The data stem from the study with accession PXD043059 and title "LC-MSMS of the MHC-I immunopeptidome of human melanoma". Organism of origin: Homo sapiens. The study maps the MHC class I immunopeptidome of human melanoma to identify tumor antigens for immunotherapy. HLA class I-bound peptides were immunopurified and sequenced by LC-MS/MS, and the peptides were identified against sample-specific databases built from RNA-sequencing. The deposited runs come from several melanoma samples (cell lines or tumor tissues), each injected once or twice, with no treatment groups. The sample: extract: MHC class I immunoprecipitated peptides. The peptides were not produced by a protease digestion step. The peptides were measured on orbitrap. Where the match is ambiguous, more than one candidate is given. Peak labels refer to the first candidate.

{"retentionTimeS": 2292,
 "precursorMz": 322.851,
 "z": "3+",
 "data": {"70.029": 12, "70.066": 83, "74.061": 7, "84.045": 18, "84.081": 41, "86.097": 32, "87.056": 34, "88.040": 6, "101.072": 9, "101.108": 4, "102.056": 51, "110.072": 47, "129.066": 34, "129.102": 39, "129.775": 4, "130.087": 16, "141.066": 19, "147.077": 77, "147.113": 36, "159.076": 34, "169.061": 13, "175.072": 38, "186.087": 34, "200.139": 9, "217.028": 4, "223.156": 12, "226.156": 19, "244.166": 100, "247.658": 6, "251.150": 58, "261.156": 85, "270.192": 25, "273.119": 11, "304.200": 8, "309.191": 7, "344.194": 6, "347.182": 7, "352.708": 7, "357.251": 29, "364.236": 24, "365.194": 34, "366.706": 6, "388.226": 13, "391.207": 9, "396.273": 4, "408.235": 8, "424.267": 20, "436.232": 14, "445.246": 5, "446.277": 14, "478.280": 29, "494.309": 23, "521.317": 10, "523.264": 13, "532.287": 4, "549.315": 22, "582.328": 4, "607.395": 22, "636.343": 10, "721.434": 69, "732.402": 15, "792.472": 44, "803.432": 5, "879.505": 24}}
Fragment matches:
70.066 imm(P)
74.061 y1++
84.081 imm(K-NH3)
86.097 imm(L/I)
87.056 imm(N)
101.108 imm(K)
110.072 imm(H)
129.102 y1-H2O
130.087 y1-NH3
141.066 internal-SA-H2O
147.077 a2
147.113 y1
159.076 internal-SA
175.072 b2
186.087 internal-AN
223.156 internal-LH-CO
226.156 y2-H2O
244.166 y2
247.658 y4++
251.150 internal-LH
273.119 internal-SAN
304.200 y5++
352.708 y6-NH3++
357.251 y3
364.236 internal-LHL
365.194 internal-NLH
388.226 y7-NH3++
436.232 internal-ANLH
478.280 internal-NLHL
494.309 y4
607.395 y5
721.434 y6
792.472 y7
879.505 y8
Possible peptides:
1) SSANLHLPK, secure
Elemental formula: C42H71N13O13; Calculated mass: 965.5294 Da; Share of listed intensity explained: 71%; Backbone bonds with an ion: 8 of 8; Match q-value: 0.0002; Species: Bos taurus; Order taken from the database: none